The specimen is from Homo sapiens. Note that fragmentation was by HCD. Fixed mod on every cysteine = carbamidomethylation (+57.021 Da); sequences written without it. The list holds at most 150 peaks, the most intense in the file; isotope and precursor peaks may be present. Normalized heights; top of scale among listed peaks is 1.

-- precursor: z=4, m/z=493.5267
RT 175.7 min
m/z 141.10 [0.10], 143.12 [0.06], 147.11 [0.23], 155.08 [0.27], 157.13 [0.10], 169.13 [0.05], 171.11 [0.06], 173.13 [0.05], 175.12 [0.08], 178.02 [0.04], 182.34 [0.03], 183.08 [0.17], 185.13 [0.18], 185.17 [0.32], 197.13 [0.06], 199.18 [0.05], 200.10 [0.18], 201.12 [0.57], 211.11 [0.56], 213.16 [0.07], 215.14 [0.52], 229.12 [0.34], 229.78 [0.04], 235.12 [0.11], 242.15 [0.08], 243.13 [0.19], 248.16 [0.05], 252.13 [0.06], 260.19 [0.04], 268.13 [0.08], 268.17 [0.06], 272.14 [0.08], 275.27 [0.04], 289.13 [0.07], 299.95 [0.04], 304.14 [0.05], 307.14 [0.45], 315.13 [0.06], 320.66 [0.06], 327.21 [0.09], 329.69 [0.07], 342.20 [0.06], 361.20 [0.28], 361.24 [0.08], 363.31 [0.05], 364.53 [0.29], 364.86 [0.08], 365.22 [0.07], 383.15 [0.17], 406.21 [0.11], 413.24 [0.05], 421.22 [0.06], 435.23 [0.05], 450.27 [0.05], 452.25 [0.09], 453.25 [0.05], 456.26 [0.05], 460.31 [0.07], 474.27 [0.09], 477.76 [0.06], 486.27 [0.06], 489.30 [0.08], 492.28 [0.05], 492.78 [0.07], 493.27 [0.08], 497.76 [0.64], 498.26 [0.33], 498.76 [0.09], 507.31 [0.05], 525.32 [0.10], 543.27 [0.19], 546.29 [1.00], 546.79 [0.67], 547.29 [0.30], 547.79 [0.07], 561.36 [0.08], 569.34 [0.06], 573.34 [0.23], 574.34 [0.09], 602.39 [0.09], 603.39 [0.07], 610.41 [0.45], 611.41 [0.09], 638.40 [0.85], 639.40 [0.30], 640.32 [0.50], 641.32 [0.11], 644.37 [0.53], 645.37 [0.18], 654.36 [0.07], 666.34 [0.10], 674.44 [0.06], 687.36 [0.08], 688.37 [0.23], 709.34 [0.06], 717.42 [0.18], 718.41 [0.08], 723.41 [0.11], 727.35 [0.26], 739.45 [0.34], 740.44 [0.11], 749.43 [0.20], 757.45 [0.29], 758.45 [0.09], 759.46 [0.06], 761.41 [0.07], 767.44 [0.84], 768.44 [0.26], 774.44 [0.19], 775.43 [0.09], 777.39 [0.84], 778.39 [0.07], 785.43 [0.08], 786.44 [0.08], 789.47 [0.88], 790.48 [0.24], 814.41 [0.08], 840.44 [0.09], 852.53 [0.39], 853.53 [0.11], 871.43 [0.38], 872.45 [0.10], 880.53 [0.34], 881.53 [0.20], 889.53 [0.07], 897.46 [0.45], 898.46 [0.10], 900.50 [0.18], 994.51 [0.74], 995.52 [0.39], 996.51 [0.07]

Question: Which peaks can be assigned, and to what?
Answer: y1 = 147.11, a2 = 215.14, b2 = 243.13, int(PPG) = 252.13, int(PGI) = 268.17, y4++ = 272.14, y2-H2O = 289.13, y2 = 307.14, y5++ = 320.66, int(GLR) = 327.21, y10+++ = 364.53, y10+++ isotope = 364.86, int(IPPG) = 365.22, y3 = 406.21, b4 = 413.24, int(SPHV) = 421.22, int(PPGIS) = 452.25, int(PPGIS) isotope = 453.25, b9++ = 489.30, y9++ = 497.76, y9++ isotope = 498.26, y4 = 543.27, y10++ = 546.29, y10++ isotope = 546.79, y10++ 2nd isotope = 547.29, y10++ 3rd isotope = 547.79, b5 = 569.34, y5 = 640.32, y5 isotope = 641.32, y6-H2O = 709.34, y6 = 727.35, a7 = 739.45, a7 isotope = 740.44, b7-H2O = 749.43, b7 = 767.44, b7 isotope = 768.44, b15-H2O++ = 774.44, y7 = 840.44, a8 = 852.53, a8 isotope = 853.53, b8 = 880.53, b8 isotope = 881.53, y8 = 897.46, y8 isotope = 898.46, y9 = 994.51

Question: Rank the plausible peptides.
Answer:
1. LEGLRPTIPPGISPHVCK (0.99)

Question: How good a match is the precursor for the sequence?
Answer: +0.3 ppm, based on a calculated m/z of 493.5266.